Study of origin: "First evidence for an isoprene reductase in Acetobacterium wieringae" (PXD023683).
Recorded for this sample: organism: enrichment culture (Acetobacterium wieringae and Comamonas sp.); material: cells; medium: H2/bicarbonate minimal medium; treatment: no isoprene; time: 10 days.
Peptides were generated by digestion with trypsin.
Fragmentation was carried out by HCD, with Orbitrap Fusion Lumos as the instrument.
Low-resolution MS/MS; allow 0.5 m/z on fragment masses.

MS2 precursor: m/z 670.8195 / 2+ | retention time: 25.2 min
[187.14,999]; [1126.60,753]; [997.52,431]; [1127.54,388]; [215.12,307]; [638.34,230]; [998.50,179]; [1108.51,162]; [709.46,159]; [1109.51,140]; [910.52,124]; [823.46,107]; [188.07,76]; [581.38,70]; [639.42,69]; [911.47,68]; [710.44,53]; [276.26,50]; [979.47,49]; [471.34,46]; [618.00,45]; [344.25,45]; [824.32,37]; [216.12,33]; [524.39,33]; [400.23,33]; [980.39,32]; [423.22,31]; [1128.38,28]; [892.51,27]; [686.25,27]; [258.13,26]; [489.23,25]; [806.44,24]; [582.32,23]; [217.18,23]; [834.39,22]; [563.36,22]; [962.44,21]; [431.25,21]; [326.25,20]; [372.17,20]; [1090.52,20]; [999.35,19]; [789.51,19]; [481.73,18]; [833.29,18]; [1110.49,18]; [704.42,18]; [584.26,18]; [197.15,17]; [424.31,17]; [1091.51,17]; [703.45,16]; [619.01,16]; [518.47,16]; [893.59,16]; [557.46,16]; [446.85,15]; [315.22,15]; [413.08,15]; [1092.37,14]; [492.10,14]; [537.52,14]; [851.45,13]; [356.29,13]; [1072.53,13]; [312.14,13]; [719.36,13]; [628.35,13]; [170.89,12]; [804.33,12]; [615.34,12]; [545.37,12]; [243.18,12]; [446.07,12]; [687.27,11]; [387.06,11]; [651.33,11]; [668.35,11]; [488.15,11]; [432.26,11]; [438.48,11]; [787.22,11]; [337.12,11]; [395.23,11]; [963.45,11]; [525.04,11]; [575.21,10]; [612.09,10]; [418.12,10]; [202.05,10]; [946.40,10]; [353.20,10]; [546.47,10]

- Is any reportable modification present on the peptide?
  The answer is no.

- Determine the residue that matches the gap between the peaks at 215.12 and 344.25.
  The residue matching the gap of 129.13 is glutamate (E), residue mass 129.04.

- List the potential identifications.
  TIESSNAGGTFEK (confidence 99%)

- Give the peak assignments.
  [(187.14, "a(2)"), (215.12, "b(2)"), (258.13, "y(2)-H2O"), (276.26, "y(2)"), (326.25, "b(3)-H2O"), (344.25, "b(3)"), (423.22, "y(3)"), (431.25, "b(4)"), (524.39, "y(4)"), (563.36, "y(5)-H2O"), (581.38, "y(5)"), (582.32, "y(5) M+1"), (638.34, "y(6)"), (639.42, "y(6) M+1"), (709.46, "y(7)"), (710.44, "y(7) M+1"), (806.44, "y(8)-NH3"), (823.46, "y(8)"), (824.32, "y(8) M+1"), (892.51, "y(9)-H2O"), (893.59, "y(9)-H2O M+1"), (910.52, "y(9)"), (911.47, "y(9) M+1"), (979.47, "y(10)-H2O"), (980.39, "y(10)-H2O M+1"), (997.52, "y(10)"), (998.50, "y(10) M+1"), (1108.51, "y(11)-H2O"), (1126.60, "y(11)"), (1127.54, "y(11) M+1")]